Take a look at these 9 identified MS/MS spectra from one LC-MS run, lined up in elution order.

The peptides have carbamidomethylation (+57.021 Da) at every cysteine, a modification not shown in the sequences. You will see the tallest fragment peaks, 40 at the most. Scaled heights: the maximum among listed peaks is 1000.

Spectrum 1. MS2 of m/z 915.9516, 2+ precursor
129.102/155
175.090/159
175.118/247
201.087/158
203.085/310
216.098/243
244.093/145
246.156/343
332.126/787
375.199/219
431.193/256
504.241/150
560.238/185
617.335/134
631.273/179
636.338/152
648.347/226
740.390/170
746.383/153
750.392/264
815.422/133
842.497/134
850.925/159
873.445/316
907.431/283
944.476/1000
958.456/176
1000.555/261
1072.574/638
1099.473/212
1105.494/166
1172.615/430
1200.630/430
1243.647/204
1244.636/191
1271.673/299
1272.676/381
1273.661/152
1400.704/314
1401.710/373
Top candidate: MAEVEAQKAQQLEEAR
Reliability: high, 99%
Chemical formula: C75H127N23O28S
Theoretical neutral mass: 1829.8942 Da
Share of listed intensity explained: 70%
Marked peaks: 175.118 y1 +R, 246.156 y2 +A, 375.199 y3 +E, 504.241 y4 +E, 873.445 y7 +QQL, 944.476 y8 +A, 1072.574 y9 +K, 1200.630 y10 +Q, 1271.673 y11 +A, 636.338 y11++, 1400.704 y12 +E, 750.392 y13++ +V, 203.085 b2 +MA, 332.126 b3 +E, 431.193 b4 +V, 560.238 b5 +E, 631.273 b6 +A, 958.456 b9 +QKA, 175.090 a2, 907.431 precursor-NH3++, 201.087 internal AE, 1272.676 y11 M+1, 1401.710 y12 M+1

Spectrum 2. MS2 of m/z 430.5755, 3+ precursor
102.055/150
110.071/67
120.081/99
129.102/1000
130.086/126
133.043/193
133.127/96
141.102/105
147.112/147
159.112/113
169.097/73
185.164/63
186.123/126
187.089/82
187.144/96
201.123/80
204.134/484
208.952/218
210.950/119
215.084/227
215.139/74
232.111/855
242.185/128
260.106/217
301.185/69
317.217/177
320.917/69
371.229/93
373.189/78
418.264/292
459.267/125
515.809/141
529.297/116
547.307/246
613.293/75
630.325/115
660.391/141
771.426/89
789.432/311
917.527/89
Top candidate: CVLKELETLGK
Reliability: high, 99%
Chemical formula: C56H100N14O18S
Theoretical neutral mass: 1288.7061 Da
Share of listed intensity explained: 81%
Marked peaks: 147.112 y1 +K, 204.134 y2 +G, 317.217 y3 +L, 159.112 y3++, 418.264 y4 +T, 547.307 y5 +E, 660.391 y6 +L, 789.432 y7 +E, 917.527 y8 +K, 459.267 y8++, 515.809 y9++ +L, 260.106 b2 +CV, 373.189 b3 +L, 630.325 b5 +KE, 129.102 y1-H2O, 130.086 y1-NH3, 186.123 y2-H2O, 201.123 y4-NH3++, 529.297 y5-H2O, 771.426 y7-H2O, 133.043 a1, 232.111 a2, 187.144 internal TL-CO, 215.139 internal TL, 242.185 internal LK, 371.229 internal LKE, 102.055 Imm-E

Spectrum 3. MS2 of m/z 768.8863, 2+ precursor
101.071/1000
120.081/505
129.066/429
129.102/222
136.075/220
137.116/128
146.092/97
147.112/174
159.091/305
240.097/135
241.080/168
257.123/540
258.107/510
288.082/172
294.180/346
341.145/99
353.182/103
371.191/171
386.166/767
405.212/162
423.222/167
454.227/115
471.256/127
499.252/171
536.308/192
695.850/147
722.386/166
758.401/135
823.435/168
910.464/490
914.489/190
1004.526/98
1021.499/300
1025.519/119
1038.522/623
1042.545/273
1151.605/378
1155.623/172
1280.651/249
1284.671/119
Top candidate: GAQEIQSTWLEFK
Reliability: high, 99%
Chemical formula: C70H105N17O22
Theoretical neutral mass: 1535.7620 Da
Share of listed intensity explained: 80%
Marked peaks: 147.112 y1 +K, 294.180 y2 +F, 423.222 y3 +E, 536.308 y4 +L, 722.386 y5 +W, 823.435 y6 +T, 910.464 y7 +S, 1038.522 y8 +Q, 1151.605 y9 +I, 1280.651 y10 +E, 129.066 b2 +GA, 257.123 b3 +Q, 386.166 b4 +E, 499.252 b5 +I, 129.102 y1-H2O, 405.212 y3-H2O, 1021.499 y8-NH3, 695.850 y11-H2O++, 240.097 b3-NH3, 101.071 a2, 471.256 a5, 258.107 internal QE, 353.182 internal QEI-H2O, 371.191 internal QEI, 120.081 Imm-F, 159.091 Imm-W

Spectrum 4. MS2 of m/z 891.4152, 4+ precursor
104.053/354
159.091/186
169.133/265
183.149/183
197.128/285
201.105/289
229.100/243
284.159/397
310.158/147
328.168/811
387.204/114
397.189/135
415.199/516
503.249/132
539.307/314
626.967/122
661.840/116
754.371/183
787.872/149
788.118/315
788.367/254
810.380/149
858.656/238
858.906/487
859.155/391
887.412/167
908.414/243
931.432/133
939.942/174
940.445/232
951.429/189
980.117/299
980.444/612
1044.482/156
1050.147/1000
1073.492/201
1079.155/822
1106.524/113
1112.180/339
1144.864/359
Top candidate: MPVSPISQGASWAQEDQQDADEDRRAFQMLR
Reliability: fairly high, 90%
Chemical formula: C149H232N46O52S2
Theoretical neutral mass: 3561.6365 Da
Share of listed intensity explained: 80%
Marked peaks: 539.307 y8++, 754.371 y12++, 503.249 y12+++, 939.942 y15++ +QQD, 626.967 y15+++, 908.414 y23+++, 980.117 y25+++ +SQ, 1050.147 y27+++ +PI, 1079.155 y28+++ +S, 1112.180 y29+++ +V, 858.656 y30++++ +P, 229.100 b2 +MP, 328.168 b3 +V, 415.199 b4 +S, 931.432 y15-NH3++, 310.158 b3-H2O, 397.189 b4-H2O, 201.105 a2, 387.204 a4, 169.133 internal PV-CO, 197.128 internal PV, 284.159 internal PVS, 104.053 Imm-M, 159.091 Imm-W, 858.906 y30++++ M+1, 859.155 y30++++ M+2, 940.445 y15++ M+1, 980.444 y25+++ M+1

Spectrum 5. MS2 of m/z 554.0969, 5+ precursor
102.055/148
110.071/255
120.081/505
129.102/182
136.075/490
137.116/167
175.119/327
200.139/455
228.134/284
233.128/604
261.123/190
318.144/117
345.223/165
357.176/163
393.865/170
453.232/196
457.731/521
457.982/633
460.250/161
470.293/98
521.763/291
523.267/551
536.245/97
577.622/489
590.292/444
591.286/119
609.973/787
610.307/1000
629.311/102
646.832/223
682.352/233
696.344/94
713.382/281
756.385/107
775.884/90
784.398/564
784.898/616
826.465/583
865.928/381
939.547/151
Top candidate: NLELKDLLPYGFAIHHAGMTRVDR
Reliability: high, 99%
Chemical formula: C124H196N36O34S
Theoretical neutral mass: 2765.4435 Da
Share of listed intensity explained: 83%
Marked peaks: 175.119 y1 +R, 453.232 y8++, 521.763 y9++ +H, 590.292 y10++ +H, 393.865 y10+++, 646.832 y11++ +I, 682.352 y12++ +A, 784.398 y14++ +GF, 523.267 y14+++, 865.928 y15++ +Y, 577.622 y15+++, 609.973 y16+++ +P, 228.134 b2 +NL, 357.176 b3 +E, 713.382 b6 +LKD, 826.465 b7 +L, 939.547 b8 +L, 775.884 y14-NH3++, 200.139 a2, 233.128 internal PY-CO, 261.123 internal PY, 318.144 internal PYG, 470.293 internal LKDL, 536.245 internal PYGFA, 102.055 Imm-E, 110.071 Imm-H, 120.081 Imm-F, 136.075 Imm-Y, 610.307 y16+++ M+1, 784.898 y14++ M+1

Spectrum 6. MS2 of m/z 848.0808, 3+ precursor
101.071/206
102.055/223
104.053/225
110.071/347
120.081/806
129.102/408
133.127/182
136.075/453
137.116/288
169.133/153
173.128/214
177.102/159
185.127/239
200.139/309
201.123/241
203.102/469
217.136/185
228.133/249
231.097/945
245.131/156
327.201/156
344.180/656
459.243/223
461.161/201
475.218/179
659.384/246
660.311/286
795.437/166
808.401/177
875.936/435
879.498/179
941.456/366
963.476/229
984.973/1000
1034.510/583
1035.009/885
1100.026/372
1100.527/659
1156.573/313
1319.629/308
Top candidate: TELMVSMGYTREEIQDSLVGQR
Reliability: fairly high, 90%
Chemical formula: C106H176N30O38S2
Theoretical neutral mass: 2541.2203 Da
Share of listed intensity explained: 64%
Marked peaks: 659.384 y6, 875.936 y15++, 941.456 y16++ +M, 984.973 y17++ +S, 1034.510 y18++ +V, 1100.026 y19++ +M, 1156.573 y20++ +L, 231.097 b2 +TE, 344.180 b3 +L, 475.218 b4 +M, 203.102 a2, 173.128 internal SL-CO, 201.123 internal SL, 217.136 internal LM-CO, 245.131 internal LM, 101.071 Imm-Q, 102.055 Imm-E, 104.053 Imm-M, 136.075 Imm-Y, 1035.009 y18++ M+1, 1100.527 y19++ M+1

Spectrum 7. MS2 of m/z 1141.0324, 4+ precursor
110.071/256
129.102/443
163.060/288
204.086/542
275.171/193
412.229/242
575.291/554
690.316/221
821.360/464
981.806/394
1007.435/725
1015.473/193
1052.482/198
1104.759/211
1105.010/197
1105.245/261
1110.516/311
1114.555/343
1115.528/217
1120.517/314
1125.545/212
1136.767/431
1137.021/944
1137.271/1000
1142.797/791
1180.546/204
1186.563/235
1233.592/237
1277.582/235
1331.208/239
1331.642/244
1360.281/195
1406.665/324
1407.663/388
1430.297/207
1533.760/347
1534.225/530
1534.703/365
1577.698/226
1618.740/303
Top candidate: KLNECLQEVYEPDWPGRDEANKIAENNDLLWMDYHQK
Reliability: fairly high, 90%
Chemical formula: C200H298N54O65S2
Theoretical neutral mass: 4560.1114 Da
Share of listed intensity explained: 59%
Marked peaks: 275.171 y2 +QK, 412.229 y3 +H, 575.291 y4 +Y, 690.316 y5 +D, 821.360 y6 +M, 1007.435 y7 +W, 1120.517 y8 +L, 1233.592 y9 +L, 981.806 y24+++, 1052.482 y26+++ +PD, 1015.473 b8, 1114.555 b9 +V, 1406.665 b11 +YE, 1618.740 b13 +PD, 1115.528 b18++, 129.102 y1-H2O, 1136.767 precursor-NH3++++, 110.071 Imm-H, 1137.021 precursor-NH3++++ M+1, 1137.271 precursor-NH3++++ M+2, 1407.663 b11 M+1

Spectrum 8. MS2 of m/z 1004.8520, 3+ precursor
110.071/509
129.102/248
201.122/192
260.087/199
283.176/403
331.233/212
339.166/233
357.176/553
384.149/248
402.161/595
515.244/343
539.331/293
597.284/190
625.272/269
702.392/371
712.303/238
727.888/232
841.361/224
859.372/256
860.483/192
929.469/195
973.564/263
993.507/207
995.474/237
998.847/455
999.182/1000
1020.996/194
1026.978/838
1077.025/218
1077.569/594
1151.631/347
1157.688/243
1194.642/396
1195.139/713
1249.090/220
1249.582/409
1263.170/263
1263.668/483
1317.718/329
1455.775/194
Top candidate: EVQMHSFPLQFTLHCALLANKTDLAK
Reliability: fairly high, 90%
Chemical formula: C135H214N36O38S2
Theoretical neutral mass: 3011.5361 Da
Share of listed intensity explained: 62%
Marked peaks: 331.233 y3 +LAK, 860.483 y8, 973.564 y9 +L, 1157.688 y11 +AL, 1317.718 y12 +C, 727.888 y13++ +H, 1077.569 y19++, 1194.642 y21++ +SF, 1263.170 y22++ +H, 357.176 b3 +EVQ, 625.272 b5 +MH, 712.303 b6 +S, 859.372 b7 +F, 1077.025 b18++, 129.102 y1-H2O, 339.166 b3-H2O, 841.361 b7-H2O, 201.122 a2, 597.284 a5, 998.847 precursor-H2O+++, 999.182 precursor-NH3+++, 110.071 Imm-H, 1195.139 y21++ M+1, 1263.668 y22++ M+1

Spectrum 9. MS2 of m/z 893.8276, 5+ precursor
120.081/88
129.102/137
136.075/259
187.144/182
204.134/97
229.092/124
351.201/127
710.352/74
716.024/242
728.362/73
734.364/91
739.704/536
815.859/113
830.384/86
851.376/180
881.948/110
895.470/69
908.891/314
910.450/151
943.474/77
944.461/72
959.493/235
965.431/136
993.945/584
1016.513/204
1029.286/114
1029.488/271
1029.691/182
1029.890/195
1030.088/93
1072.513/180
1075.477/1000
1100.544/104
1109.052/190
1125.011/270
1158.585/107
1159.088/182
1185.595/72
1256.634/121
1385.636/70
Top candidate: KLQEESDLELAKETFGVNNAVYGIDAMNPSSRDDFTEFGK
Reliability: fairly high, 90%
Chemical formula: C194H298N50O69S
Theoretical neutral mass: 4464.1067 Da
Share of listed intensity explained: 80%
Marked peaks: 204.134 y2 +GK, 351.201 y3 +F, 728.362 y6 +FTE, 1385.636 y12, 815.859 y14++ +MN, 851.376 y15++ +A, 908.891 y16++ +D, 965.431 y17++ +I, 993.945 y18++ +G, 1075.477 y19++ +Y, 1125.011 y20++ +V, 830.384 b7, 943.474 b8 +L, 1072.513 b9 +E, 1185.595 b10 +L, 1256.634 b11 +A, 959.493 b17++, 1016.513 b18++ +N, 716.024 b19+++ +N, 1109.052 b20++ +A, 739.704 b20+++, 1158.585 b21++ +V, 129.102 y1-H2O, 710.352 y6-H2O, 1100.544 b20-NH3++, 229.092 internal NN, 120.081 Imm-F, 136.075 Imm-Y, 1159.088 b21++ M+1

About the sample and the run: The sample was sourced from Homo sapiens. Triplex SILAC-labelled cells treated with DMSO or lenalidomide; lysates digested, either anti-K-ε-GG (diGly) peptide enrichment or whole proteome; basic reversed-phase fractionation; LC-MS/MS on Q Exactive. Recorded for this sample: extract: whole proteome; method: triplex SILAC (light/medium/heavy), basic reversed-phase fractionation, Q Exactive; silac mix: light lenalidomide 1 uM, medium lenalidomide 10 uM, heavy DMSO; fraction: 09. Digestion: trypsin. Fragmentation method: HCD.